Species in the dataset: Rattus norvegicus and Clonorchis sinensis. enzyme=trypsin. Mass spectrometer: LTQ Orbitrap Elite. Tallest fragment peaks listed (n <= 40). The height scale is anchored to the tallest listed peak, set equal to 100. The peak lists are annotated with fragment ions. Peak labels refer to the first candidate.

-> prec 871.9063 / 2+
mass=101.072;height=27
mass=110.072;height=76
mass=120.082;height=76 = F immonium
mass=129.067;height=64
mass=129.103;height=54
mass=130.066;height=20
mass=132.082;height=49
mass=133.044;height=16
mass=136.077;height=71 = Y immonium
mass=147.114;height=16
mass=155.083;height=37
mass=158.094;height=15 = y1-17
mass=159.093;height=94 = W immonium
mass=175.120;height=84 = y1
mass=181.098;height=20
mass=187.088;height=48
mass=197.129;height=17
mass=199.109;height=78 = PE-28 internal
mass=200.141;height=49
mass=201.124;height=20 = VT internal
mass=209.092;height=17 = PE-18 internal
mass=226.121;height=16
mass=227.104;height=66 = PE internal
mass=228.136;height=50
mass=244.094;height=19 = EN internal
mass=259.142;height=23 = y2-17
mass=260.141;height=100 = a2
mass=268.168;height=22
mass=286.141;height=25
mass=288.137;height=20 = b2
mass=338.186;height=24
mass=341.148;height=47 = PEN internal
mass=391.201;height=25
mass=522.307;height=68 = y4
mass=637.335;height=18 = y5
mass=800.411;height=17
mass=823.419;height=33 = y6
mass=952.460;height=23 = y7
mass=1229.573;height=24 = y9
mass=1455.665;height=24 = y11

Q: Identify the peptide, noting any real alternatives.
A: TWPENYEWDFVTR (confident)

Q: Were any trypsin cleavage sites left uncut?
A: No missed cleavages.

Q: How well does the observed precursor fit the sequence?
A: By calculation the m/z is 871.8941, which means an error of +14.0 ppm.

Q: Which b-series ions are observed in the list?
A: b2.

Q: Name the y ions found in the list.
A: y1, y4, y5, y6, y7, y9 and y11.